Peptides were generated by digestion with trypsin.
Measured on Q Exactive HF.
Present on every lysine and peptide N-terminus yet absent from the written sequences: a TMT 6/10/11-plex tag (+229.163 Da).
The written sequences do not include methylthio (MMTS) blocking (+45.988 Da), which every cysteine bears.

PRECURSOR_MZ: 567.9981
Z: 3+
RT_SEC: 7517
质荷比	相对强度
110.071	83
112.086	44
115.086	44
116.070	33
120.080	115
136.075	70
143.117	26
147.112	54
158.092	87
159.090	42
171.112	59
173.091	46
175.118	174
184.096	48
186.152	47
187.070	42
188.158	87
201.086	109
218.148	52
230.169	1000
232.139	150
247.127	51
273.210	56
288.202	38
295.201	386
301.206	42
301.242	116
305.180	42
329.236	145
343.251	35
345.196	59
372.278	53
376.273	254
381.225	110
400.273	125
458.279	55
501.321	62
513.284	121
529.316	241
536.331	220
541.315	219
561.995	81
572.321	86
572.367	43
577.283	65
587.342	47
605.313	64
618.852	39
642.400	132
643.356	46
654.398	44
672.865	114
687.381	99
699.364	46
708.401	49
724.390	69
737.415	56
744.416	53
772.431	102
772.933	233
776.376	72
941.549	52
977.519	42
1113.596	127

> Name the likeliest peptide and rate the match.
VAELLGEGDGRK
Probability correct: 0.99

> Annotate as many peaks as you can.
112.09 [Imm-R-NH3], 230.17 [cleaved tag], 295.20 [y3^2], 301.24 [a1], 329.24 [b1], 372.28 [a2], 376.27 [y1], 381.23 [y5^2], 400.27 [b2], 501.32 [a3], 529.32 [b3], 562.00 [prec-H2O^3], 572.37 [y3-NH3], 587.34 [y9^2], 642.40 [b4], 643.36 [y10-NH3^2], 687.38 [y11^2], 744.42 [y5-NH3], 941.55 [b7], 1113.60 [b9]

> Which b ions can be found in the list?
b1, b2, b3, b4, b7 and b9.